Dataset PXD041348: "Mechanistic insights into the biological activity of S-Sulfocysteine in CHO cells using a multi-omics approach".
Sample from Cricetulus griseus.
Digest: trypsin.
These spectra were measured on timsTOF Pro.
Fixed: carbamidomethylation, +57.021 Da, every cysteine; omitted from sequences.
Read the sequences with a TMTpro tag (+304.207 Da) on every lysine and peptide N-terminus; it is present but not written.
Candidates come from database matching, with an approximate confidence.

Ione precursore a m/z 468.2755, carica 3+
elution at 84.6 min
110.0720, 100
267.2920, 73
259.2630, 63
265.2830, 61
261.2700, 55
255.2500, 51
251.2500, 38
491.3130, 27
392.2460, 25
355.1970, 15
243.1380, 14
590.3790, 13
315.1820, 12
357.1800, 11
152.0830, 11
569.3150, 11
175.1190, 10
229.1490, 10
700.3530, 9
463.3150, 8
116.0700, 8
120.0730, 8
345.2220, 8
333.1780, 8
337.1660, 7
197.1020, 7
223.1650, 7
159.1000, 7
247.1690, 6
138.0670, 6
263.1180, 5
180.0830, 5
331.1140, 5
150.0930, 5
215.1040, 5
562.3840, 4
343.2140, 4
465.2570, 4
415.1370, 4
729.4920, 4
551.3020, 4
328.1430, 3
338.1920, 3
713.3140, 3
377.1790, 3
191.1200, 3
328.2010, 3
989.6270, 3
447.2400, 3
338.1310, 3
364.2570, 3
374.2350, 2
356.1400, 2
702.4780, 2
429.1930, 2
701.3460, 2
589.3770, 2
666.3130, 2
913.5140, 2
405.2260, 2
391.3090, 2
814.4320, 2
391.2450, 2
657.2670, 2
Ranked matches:
1. SVVLMSHLGR (near certain)
Mods: only the fixed ones | Elemental formula: C55[13C]7H108N16[15N]2O16S | Bond coverage: 7 of 9 | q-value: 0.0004 | Precursor neutral mass: 1401.805 Da | Order not fixed by the main ion series: S6-H7, L8-G9
Marked peaks:
110.0720, 100 <imm H>
267.2920, 73 <n/a>
259.2630, 63 <n/a>
265.2830, 61 <n/a>
261.2700, 55 <n/a>
255.2500, 51 <n/a>
251.2500, 38 <n/a>
491.3130, 27 <b(2)>
392.2460, 25 <b(1)>
355.1970, 15 <n/a>
243.1380, 14 <n/a>
590.3790, 13 <b(3)>
315.1820, 12 <n/a>
357.1800, 11 <n/a>
152.0830, 11 <n/a>
569.3150, 11 <y(5)>
175.1190, 10 <y(1)>
229.1490, 10 <n/a>
700.3530, 9 <y(6)>
463.3150, 8 <a(2)>
116.0700, 8 <n/a>
120.0730, 8 <n/a>
345.2220, 8 <y(3)>
333.1780, 8 <n/a>
337.1660, 7 <n/a>
197.1020, 7 <n/a>
223.1650, 7 <n/a>
159.1000, 7 <n/a>
247.1690, 6 <n/a>
138.0670, 6 <n/a>
263.1180, 5 <n/a>
180.0830, 5 <n/a>
331.1140, 5 <n/a>
150.0930, 5 <n/a>
215.1040, 5 <n/a>
562.3840, 4 <a(3)>
343.2140, 4 <n/a>
465.2570, 4 <y(4)-NH3>
415.1370, 4 <n/a>
729.4920, 4 <n/a>
551.3020, 4 <y(5)-H2O>
328.1430, 3 <n/a>
338.1920, 3 <n/a>
713.3140, 3 <n/a>
377.1790, 3 <n/a>
191.1200, 3 <n/a>
328.2010, 3 <y(3)-NH3>
989.6270, 3 <n/a>
447.2400, 3 <n/a>
338.1310, 3 <n/a>
364.2570, 3 <a(1)>
374.2350, 2 <n/a>
356.1400, 2 <internal-MSH>
702.4780, 2 <n/a>
429.1930, 2 <n/a>
701.3460, 2 <n/a>
589.3770, 2 <n/a>
666.3130, 2 <n/a>
913.5140, 2 <n/a>
405.2260, 2 <n/a>
391.3090, 2 <n/a>
814.4320, 2 <n/a>
391.2450, 2 <n/a>
657.2670, 2 <n/a>